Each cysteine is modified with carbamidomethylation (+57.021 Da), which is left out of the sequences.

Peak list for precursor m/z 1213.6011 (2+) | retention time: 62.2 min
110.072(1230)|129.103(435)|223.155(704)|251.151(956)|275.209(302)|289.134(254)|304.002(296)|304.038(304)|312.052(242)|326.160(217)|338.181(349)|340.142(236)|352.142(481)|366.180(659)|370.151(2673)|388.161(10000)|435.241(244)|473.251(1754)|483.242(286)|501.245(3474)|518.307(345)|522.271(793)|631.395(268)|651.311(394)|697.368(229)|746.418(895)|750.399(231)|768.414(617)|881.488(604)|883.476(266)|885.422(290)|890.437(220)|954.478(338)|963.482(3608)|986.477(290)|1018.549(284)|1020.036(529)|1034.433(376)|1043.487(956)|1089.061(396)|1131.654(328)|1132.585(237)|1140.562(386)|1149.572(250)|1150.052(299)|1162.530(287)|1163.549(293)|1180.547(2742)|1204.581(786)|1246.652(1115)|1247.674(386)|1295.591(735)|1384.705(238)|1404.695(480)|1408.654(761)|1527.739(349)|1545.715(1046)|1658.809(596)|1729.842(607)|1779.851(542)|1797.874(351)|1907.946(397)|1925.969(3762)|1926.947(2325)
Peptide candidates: {"YSHIPVALHLDHGTSFESCKK": 0.99}
PTMs: only the fixed ones
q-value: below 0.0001
Protein match: Fructose-1,6-bisphosphate aldolase, class II (fba, A0ABN0BAG8)
Location: 72-92
Protein's organism: Helicobacter cinaedi
Assigned peaks: y2 (275.209) | y3 (435.241) | y4 (522.271) | y5 (651.311) | y7 (885.422) | y8 (986.477) | y9 (1043.487) | y10 (1180.547) | y11 (1295.591) | y12 (1408.654) | y13 (1545.715) | y14 (1658.809) | y15 (1729.842) | y17 (1925.969) | y17++ (963.482) | y18++ (1020.036) | b3 (388.161) | b4 (501.245) | b6 (697.368) | b7 (768.414) | b8 (881.488) | b9 (1018.549) | b11 (1246.652) | b20++ (1140.562) | y1-H2O (129.103) | y10-H2O (1162.530) | y17-H2O (1907.946) | y17-H2O++ (954.478) | b3-H2O (370.151) | b4-H2O (483.242) | b7-H2O (750.399) | a4 (473.251) | precursor-H2O++ (1204.581) | internal HI-CO (223.155) | internal HI (251.151) | internal CK (289.134) | internal SHI (338.181) | internal HLD (366.180) | internal PVALHL (631.395) | Imm-H (110.072)

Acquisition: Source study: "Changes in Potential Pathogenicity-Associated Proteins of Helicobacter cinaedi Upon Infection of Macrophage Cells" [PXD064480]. organism=Helicobacter cinaedi CCUG 18818 = ATCC BAA-847. The protease used was trypsin. Mass spectrometer used: Q Exactive HF.